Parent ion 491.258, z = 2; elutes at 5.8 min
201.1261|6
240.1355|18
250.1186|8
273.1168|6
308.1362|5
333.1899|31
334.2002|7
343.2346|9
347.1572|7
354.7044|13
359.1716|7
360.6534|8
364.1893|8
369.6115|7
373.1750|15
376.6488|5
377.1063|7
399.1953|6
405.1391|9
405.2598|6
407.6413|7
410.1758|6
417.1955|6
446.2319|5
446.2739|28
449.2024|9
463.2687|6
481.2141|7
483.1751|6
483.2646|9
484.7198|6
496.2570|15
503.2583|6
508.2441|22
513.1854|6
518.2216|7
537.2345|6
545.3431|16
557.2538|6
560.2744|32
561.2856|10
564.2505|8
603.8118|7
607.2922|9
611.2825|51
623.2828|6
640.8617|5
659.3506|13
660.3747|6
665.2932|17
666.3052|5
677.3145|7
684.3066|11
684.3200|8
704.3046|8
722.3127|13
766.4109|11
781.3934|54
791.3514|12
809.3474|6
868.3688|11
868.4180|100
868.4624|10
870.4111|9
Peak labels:
mz,ion
333.19,y2
496.26,y3
611.28,y4
781.39,y6
868.42,y7
201.13,b2
240.14,b3-H2O
373.18,internal SGID
449.20,internal GIDY
Best hit: LSGIDYWK (98%)
Modifications: none | Molecular formula: C47H68N10O13 | Calculated mass: 980.4967 Da | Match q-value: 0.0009 | Protein: Periplasmic binding protein/LacI transcriptional regulator (Cthe_0393, A3DCF2) | Residues: 48-55 | Taxon: Acetivibrio thermocellus | Specificity: one end was not made by the enzyme

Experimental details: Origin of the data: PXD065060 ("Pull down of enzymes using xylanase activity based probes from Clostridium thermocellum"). The sample material stems from Acetivibrio thermocellus DSM 2360. Sample details: strain: DSM 2360; material: secretome; medium: MTC medium with cellobiose; treatment: vehicle (DMSO). Protease: trypsin. Measured on timsTOF HT.